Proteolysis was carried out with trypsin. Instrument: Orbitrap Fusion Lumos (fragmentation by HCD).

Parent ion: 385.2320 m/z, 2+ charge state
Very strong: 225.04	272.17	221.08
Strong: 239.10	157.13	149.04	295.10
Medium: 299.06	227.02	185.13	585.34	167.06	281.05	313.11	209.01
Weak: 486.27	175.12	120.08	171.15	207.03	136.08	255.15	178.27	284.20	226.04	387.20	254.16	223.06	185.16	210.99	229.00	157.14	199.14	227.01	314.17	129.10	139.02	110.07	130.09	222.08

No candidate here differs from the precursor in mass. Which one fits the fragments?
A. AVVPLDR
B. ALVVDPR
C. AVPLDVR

B, sequence ALVVDPR. Matched b and y ions: 1 for A, 7 for B and 1 for C.

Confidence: almost certain
Labelled peaks:
m/z 157.13: a(2)
m/z 175.12: y(1)
m/z 185.13: b(2)
m/z 254.16: y(2)-H2O
m/z 255.15: y(2)-NH3
m/z 272.17: y(2)
m/z 284.20: b(3)
m/z 314.17: internal VVD
m/z 387.20: y(3)
m/z 486.27: y(4)
m/z 585.34: y(5)